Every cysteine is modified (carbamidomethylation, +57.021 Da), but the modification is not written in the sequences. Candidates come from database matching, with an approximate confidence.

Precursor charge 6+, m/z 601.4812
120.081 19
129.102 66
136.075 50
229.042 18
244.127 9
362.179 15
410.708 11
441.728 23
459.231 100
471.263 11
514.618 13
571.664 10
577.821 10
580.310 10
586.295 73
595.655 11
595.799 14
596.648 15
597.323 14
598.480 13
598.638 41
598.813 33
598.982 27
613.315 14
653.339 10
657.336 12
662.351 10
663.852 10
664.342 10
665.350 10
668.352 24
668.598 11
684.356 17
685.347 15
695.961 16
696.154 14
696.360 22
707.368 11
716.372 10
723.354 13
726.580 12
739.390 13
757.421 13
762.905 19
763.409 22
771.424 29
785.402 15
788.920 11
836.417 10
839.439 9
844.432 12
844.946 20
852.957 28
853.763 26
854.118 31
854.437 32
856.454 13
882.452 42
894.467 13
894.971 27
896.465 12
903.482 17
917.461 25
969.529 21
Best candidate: KGADRSTSQRIEVLYTPTAMIRPDPPHPREGQ
Certainty: 0.90
Also possible: nothing close
Modifications: none; Molecular formula: C154H251N49O49S; Calculated monoisotopic mass: 3602.8376 Da; Bond coverage: 9 of 31; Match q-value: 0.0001; Source protein: Cell adhesion molecule 3 (CADM3, Q8N126); Observed mass: 3602.844 Da; Order not fixed by the main ion series: K1-T7, S8-E12, V13-L14, P17-D24, P28-Q32
Identified fragments: 459.23 [y8++], 586.30 [y5], 136.08 [imm(Y)], 598.64 [parent-NH3^6], 771.42 [b14++], 852.96 [b15++], 894.97 [b16-NH3++], 917.46 [y8], 763.41 [b14-NH3++ isotope], 762.91 [b14-NH3++], 120.08 [b3-H2O++], 903.48 [b16++], 362.18 [y6++], 723.35 [y6], 514.62 [b14+++], 894.47 [b16-H2O++], 598.48 [parent-H2O^6], 844.43 [b15-NH3++], 896.47 [b24+++], 410.71 [y7++], 716.37 [b7], 665.35 [b12++]

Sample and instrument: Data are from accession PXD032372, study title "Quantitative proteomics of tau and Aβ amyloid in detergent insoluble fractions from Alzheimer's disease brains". Organism of origin: Homo sapiens. Experimental condition: material: frontal cortex; clinical group: Alzheimer's disease. Proteolysis was carried out with Lys-N. Tandem mass spectra were obtained on Orbitrap Eclipse by means of HCD fragmentation.